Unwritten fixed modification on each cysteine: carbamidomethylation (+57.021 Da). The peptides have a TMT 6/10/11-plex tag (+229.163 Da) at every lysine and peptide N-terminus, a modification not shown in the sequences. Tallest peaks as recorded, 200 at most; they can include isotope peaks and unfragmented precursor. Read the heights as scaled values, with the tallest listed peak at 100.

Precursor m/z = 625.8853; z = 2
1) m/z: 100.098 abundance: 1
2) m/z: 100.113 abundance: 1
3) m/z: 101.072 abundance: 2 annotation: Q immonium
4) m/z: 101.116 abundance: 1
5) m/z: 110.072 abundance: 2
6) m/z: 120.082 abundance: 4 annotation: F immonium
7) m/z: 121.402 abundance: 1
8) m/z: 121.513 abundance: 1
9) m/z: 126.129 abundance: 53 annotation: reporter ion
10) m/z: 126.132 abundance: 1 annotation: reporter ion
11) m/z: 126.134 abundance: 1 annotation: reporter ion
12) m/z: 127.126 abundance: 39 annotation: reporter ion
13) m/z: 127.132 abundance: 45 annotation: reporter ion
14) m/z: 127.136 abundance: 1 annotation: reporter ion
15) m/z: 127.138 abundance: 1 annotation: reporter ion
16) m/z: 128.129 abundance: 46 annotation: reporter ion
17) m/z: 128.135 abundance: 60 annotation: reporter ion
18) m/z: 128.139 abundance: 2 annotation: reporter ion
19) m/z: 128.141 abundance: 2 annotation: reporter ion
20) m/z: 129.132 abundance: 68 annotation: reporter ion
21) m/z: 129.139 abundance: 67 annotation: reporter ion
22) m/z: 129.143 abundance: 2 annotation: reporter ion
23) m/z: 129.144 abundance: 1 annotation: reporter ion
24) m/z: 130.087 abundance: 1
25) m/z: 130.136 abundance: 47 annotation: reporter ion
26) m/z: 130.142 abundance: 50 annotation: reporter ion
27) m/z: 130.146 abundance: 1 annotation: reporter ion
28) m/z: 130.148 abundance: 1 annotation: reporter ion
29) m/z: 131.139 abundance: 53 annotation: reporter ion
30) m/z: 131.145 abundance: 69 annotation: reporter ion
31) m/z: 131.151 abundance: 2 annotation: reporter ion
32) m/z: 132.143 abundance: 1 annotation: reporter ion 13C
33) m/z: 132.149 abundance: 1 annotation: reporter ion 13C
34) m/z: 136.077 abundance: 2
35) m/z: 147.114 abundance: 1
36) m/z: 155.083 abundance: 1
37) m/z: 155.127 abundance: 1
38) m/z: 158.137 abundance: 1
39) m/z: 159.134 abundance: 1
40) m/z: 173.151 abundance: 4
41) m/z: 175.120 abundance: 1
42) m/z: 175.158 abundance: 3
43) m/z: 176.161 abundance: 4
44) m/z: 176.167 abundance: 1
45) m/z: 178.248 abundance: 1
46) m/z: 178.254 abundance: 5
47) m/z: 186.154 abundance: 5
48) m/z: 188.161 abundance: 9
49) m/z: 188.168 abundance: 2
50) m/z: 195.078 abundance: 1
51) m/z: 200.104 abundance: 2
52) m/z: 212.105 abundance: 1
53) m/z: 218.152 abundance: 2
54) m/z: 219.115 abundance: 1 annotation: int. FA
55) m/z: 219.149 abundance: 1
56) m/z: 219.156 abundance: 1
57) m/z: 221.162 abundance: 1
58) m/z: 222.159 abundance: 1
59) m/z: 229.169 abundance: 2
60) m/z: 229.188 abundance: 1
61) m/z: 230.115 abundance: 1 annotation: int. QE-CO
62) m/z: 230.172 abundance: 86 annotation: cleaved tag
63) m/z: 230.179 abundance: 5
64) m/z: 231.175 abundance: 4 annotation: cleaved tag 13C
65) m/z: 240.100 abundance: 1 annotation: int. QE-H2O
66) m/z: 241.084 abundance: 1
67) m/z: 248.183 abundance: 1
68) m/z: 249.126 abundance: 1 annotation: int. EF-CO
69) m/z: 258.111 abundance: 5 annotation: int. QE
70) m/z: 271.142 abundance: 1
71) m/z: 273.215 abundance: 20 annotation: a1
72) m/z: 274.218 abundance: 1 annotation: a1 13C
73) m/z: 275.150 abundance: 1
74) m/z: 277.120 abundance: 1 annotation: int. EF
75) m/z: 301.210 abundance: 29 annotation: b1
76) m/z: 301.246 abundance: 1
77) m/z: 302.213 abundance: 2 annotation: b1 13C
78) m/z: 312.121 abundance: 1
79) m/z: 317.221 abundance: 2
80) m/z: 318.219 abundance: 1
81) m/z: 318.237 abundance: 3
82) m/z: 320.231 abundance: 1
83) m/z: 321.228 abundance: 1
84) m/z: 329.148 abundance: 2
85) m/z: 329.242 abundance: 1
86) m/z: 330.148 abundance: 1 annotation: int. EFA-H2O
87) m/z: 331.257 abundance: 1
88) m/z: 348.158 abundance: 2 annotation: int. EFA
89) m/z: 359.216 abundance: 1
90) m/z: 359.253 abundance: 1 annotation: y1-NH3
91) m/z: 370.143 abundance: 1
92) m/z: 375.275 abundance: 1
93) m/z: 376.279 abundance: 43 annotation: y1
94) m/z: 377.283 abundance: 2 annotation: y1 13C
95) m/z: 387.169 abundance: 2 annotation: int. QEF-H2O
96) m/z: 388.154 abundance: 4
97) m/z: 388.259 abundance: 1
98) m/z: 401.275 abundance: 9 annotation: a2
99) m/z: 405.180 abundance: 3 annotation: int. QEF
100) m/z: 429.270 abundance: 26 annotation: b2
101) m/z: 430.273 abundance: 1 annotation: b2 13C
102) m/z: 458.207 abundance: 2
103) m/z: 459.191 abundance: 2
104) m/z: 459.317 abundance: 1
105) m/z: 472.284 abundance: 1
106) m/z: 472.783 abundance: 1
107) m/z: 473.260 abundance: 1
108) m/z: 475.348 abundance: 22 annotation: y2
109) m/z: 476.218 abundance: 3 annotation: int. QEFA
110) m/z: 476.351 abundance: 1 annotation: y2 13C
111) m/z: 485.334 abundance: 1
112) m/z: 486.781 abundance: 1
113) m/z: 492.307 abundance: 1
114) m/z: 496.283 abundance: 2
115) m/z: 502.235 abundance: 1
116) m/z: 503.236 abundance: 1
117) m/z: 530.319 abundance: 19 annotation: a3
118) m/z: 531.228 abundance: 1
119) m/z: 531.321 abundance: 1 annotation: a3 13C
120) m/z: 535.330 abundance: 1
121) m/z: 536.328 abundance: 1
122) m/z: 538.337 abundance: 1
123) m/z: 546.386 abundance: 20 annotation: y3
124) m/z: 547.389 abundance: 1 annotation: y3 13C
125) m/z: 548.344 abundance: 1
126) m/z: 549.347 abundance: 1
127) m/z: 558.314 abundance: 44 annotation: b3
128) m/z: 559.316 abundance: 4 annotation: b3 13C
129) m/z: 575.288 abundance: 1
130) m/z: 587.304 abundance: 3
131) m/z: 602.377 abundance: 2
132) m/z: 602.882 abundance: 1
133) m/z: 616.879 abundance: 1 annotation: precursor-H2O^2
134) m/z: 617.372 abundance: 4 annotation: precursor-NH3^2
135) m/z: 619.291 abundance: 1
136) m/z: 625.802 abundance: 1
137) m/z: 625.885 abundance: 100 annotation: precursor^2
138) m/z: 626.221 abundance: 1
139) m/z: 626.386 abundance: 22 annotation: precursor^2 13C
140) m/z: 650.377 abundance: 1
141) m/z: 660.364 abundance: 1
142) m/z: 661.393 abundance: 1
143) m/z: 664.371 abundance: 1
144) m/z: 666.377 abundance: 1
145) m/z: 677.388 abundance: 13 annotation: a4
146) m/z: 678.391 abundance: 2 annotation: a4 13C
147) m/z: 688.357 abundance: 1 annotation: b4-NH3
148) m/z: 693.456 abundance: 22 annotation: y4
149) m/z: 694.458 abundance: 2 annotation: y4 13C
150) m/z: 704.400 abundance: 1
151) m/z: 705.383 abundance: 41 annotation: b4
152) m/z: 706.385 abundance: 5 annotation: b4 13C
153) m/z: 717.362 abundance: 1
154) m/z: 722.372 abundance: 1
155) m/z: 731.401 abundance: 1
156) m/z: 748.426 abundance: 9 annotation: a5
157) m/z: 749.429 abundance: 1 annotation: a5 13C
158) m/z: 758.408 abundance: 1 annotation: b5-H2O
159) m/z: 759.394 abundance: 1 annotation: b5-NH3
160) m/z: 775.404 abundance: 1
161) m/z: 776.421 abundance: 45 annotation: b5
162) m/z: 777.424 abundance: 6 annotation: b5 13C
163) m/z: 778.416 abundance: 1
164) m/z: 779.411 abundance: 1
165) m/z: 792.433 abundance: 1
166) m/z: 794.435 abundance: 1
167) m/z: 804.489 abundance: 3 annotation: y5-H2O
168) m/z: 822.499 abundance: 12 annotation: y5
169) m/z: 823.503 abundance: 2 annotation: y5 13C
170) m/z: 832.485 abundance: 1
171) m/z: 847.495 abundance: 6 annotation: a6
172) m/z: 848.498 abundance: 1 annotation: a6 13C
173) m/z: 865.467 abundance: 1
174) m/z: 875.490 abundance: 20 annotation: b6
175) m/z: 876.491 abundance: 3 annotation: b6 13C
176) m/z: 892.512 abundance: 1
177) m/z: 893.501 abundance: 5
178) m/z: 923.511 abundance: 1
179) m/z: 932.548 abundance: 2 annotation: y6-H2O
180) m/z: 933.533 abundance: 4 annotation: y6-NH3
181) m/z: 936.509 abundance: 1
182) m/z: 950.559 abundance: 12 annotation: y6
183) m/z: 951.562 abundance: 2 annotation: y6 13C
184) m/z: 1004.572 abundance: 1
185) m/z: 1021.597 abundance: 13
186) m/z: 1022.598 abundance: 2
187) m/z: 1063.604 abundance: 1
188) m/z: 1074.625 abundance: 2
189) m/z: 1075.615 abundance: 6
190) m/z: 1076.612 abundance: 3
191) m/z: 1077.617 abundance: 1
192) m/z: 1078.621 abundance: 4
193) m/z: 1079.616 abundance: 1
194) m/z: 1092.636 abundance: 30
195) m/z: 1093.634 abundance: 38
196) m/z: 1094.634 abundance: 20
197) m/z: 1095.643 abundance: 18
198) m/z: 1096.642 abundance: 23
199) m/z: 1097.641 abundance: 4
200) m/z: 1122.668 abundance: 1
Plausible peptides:
1. AQEFAVK, high, 99%
Molecular formula: C52[13C]8H97N11[15N]2O15 | Calculated mass: 1249.7436 Da | Bonds covered: 6 of 6 | Organism: Desulfitobacterium hafniense | Observed mass: 1249.756 Da | Order taken from the database: none

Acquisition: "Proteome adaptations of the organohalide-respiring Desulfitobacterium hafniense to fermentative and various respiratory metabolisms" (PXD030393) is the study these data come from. Organism of origin: Desulfitobacterium hafniense DCB-2. The sample: strain: DCB-2; material: cells; extract: OFF-Gel peptide fraction; fraction: 07. Protease for the digest: trypsin. Data were collected with HCD fragmentation on Orbitrap Fusion Lumos.